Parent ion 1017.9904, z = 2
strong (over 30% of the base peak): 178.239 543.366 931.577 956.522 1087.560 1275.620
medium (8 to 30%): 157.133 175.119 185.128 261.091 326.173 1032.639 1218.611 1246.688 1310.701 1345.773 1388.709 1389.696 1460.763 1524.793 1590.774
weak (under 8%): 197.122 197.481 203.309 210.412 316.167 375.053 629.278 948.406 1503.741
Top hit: ALMESDLGMMPNSDGVVIR
Confidence: 99%
Chemical formula: C84H143N23O29S3 | Matched intensity: 62% | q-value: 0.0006 | Measured neutral mass: 2033.966 Da | Residues whose order the peaks leave open: A1-L2, P11-D14, G15-I18
Peaks accounted for:
175.119	y(1)
543.366	y(5)
956.522	y(9)
1087.560	y(10)
1218.611	y(11)
1275.620	y(12)
1388.709	y(13)
1503.741	y(14)
1590.774	y(15)
185.128	b(2)
316.167	b(3)
948.406	b(9)
157.133	a(2)
261.091	int. ME

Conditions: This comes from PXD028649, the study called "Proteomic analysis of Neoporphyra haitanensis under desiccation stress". The sample comes from Pyropia haitanensis. Experimental condition: material: thalli; treatment: hydrated (control). The digesting enzyme was trypsin. Mass spectrometer: Orbitrap Fusion Lumos. Fragmentation method: HCD.